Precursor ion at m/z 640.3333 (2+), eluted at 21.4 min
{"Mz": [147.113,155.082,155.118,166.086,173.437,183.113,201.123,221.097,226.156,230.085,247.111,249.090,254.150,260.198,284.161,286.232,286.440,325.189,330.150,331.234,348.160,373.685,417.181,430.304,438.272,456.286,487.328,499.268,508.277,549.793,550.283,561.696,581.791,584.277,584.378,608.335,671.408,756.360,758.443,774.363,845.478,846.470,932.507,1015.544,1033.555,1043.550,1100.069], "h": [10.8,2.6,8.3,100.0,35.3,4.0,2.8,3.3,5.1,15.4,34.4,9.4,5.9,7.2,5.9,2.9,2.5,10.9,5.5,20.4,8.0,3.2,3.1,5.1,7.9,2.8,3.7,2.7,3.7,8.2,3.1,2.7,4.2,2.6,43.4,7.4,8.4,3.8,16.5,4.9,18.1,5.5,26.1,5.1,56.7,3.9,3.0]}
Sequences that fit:
* VM[Oxidation]TSSSSPGVALK - 0.99
Mods: oxidation on M2 | Molecular formula: C53H94N14O20S | Mass error: +2.4 ppm | Bond coverage: 11 of 12 | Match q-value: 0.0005 | Residues whose order the peaks leave open: V1-M2
Annotated peaks: 147.11: y1, 155.08: internal-PG, 183.11: b2-64, 221.10: internal-M[Oxidation]T-28, 247.11: b2, 249.09: internal-M[Oxidation]T, 254.15: internal-PGV, 260.20: y2, 284.16: b3-64, 325.19: internal-PGVA, 330.15: b3-18, 331.23: y3, 348.16: b3, 417.18: b4-18, 430.30: y4, 438.27: internal-PGVAL, 487.33: y5, 508.28: y11-18^2, 581.79: y12-18^2, 584.38: y6, 608.34: precursor-64^2, 671.41: y7, 758.44: y8, 845.48: y9, 932.51: y10, 1015.54: y11-18, 1033.56: y11

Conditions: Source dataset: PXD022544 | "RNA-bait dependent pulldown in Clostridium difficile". Sample origin: Clostridioides difficile 630. Sample conditions: strain: 630; material: cell lysate; extract: RNA-bait pull-down eluate (streptavidin beads). Proteins were subjected to digestion with trypsin. The peptide ions were fragmented by HCD; the mass spectrometer was Orbitrap Fusion.